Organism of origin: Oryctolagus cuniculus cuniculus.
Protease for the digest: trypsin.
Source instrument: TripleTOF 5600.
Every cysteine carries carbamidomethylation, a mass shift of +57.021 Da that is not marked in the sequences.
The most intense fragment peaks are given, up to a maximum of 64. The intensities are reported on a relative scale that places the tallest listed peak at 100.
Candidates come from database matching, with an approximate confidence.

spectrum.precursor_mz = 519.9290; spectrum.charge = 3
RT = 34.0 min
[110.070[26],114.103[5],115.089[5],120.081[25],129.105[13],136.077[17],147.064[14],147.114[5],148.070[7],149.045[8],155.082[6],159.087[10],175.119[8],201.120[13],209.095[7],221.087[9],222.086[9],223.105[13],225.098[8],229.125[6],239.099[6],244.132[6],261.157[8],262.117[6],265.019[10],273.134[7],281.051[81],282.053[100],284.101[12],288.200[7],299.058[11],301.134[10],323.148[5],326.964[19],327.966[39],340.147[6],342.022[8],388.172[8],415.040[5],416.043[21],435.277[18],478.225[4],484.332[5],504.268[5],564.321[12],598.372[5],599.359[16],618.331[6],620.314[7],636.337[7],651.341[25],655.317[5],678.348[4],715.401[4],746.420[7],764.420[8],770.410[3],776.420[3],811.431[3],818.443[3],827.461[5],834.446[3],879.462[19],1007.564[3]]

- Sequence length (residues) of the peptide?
  It contains 12 residues.

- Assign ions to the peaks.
  - 110.070: imm H
- 120.081: imm F
- 136.077: imm Y
- 175.119: y1
- 273.134: a2
- 288.200: y2
- 301.134: b2
- 435.277: y3
- 564.321: y4
- 620.314: y10-H2O^2
- 651.341: y5
- 746.420: y6-H2O
- 764.420: y6
- 879.462: y7
- 1007.564: y8

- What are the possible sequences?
  YHSYKDLSEFLR
How sure: 99%

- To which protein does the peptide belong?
  Carboxypeptidase D (CPD, G1SZF9), residues 933 to 944.

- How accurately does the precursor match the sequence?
  We calculate m/z 519.9281, so the error is +1.8 ppm.

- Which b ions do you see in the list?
  b2.